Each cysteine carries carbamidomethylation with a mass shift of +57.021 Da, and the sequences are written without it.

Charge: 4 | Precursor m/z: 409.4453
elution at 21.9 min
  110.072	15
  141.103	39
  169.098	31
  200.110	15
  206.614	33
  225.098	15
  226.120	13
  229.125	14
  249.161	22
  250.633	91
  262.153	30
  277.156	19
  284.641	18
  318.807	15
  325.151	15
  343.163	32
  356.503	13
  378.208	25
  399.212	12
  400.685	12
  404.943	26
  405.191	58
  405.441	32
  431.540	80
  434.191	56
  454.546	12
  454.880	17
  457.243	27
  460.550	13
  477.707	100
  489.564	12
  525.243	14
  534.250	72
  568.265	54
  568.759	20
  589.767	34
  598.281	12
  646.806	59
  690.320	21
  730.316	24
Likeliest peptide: PASSPQLSHDDTHSR
Estimated confidence: near certain
Molecular formula: C66H103N23O26; Bond coverage: 11 of 14; From protein: Dystrophin (DMD, P11532); Position in protein: 3422-3436
Fragment annotation:
ion	m/z
y8^2	477.707
y4^2	250.633
y11^3	431.540
y9^2	534.250
y11^2	646.806
precursor-NH3^4	405.191
y7^2	434.191
a2	141.103
y10-NH3^2	589.767
b4	343.163
precursor-NH3^4 iso1	405.441
b2	169.098
y2	262.153
precursor-H2O^4	404.943
y6	730.316
y12^2	690.320
internal-SH	225.098
imm. H	110.072
y3^2	200.110
b4-H2O	325.151
y8^3	318.807
y9-H2O^2	525.243
internal-PQ	226.120
y12^3	460.550
y9^3	356.503
y13^3	489.564
y3	399.212
y10^2	598.281

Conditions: Biological source: Homo sapiens. These are HCD spectra.